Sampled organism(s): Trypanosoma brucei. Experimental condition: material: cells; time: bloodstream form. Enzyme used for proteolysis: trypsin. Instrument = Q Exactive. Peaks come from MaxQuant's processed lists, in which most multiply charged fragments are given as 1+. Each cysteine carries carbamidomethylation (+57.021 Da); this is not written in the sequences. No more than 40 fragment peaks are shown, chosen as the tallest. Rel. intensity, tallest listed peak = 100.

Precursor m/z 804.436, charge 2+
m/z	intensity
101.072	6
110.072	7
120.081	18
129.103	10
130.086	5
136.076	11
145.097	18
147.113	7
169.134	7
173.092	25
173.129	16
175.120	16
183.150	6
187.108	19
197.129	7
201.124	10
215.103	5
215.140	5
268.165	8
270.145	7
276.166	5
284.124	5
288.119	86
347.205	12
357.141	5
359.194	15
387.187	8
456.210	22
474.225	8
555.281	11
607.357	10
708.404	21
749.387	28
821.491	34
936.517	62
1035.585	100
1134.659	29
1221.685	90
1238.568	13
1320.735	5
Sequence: TADVSVVDLTFIATR - confident
Cleavage: one end was not made by the enzyme
Residues whose order the peaks leave open: T1-A2, F11-I12
Interpreted peaks: y1 (175.12), y2 (276.17), y3 (347.21), y5 (607.36), y6 (708.40), y7 (821.49), y8 (936.52), y9 (1035.59), y10 (1134.66), y11 (1221.69), b2 (173.09), b3 (288.12), b4 (387.19), b5 (474.23), b5-H2O (456.21), b6-H2O (555.28), a2 (145.10), a4 (359.19), internal VS (187.11), internal LT-H2O (197.13), internal DV (215.10), internal LT (215.14), imm F (120.08)